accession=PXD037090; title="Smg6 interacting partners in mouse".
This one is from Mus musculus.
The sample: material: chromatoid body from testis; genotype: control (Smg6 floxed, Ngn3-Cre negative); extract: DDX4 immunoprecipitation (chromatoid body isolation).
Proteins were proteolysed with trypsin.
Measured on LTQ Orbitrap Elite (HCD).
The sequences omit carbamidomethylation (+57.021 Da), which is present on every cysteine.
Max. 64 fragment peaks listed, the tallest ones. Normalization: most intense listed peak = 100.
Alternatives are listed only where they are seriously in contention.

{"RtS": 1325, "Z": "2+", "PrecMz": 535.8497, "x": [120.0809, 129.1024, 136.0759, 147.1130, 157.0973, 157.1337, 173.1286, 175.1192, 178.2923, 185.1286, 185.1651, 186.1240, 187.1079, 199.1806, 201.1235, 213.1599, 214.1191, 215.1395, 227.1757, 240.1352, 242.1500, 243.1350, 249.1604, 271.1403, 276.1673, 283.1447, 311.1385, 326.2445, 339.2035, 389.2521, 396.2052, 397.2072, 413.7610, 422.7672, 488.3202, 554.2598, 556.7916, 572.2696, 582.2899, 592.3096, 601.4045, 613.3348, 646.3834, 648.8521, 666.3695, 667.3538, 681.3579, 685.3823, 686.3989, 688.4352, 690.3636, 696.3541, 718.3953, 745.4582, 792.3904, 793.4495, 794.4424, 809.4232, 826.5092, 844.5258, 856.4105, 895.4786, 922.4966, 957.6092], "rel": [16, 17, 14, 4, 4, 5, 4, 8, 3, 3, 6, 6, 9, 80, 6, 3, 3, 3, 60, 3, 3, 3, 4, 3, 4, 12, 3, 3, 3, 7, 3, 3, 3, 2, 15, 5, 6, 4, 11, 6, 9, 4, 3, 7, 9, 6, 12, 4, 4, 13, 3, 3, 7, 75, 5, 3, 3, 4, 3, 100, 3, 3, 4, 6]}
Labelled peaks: y1 (175.1192), y2 (276.1673), y3 (389.2521), y4 (488.3202), y5 (601.4045), y6 (688.4352), y7 (745.4582), y8 (844.5258), y8(2+) (422.7672), y9 (957.6092), b2 (227.1757), b3 (326.2445), y8-H2O (826.5092), y8-H2O(2+) (413.7610), a2 (199.1806), int(VG-CO) (129.1024), int(VG) (157.0973), int(SI-CO) (173.1286), int(LV-CO) (185.1651), int(SI) (201.1235), int(LV) (213.1599), int(IT) (215.1395)
Assignment: LLVGSIVITR (99%)
Modified residues: none
Formula: C49H91N13O13
Calculated monoisotopic mass: 1069.6859 Da
Precursor mass error: -1.0 ppm
Share of listed intensity explained: 66%
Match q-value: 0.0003
Protein: Piwi-like protein 2 (Piwil2, Q8CDG1)
Location: 410-419
Precursor neutral mass: 1069.685 Da
Stretches of unproven order: none